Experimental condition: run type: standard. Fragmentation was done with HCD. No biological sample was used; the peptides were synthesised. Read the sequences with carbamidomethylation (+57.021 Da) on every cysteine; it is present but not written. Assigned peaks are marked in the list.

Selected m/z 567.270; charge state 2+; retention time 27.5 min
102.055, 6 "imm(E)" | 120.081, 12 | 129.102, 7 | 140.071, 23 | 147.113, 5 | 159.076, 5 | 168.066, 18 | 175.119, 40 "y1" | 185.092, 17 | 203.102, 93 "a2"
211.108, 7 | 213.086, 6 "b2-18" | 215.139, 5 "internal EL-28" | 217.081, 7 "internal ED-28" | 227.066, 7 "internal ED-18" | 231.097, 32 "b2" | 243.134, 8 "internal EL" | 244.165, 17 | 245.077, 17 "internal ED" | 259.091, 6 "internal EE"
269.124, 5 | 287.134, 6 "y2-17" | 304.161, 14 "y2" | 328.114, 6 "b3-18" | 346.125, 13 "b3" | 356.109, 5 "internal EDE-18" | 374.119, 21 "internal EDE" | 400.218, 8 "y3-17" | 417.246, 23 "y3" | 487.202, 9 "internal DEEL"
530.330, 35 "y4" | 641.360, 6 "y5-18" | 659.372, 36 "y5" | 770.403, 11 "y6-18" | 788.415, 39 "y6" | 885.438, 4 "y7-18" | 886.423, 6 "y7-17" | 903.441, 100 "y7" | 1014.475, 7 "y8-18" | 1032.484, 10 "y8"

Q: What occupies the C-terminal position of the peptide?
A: R (arginine).

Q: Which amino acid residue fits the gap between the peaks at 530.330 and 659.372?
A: The distance between the peaks is 129.042, which fits the residue mass of glutamate (E), 129.043.

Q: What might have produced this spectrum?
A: TEDEELLER
How sure: very strong

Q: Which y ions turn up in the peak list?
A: y1, y2, y3, y4, y5, y6, y7 and y8.

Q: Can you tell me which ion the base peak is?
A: At m/z 903.441 the ion is y7, which denotes the last 7 residues (DEELLER), charge 1+.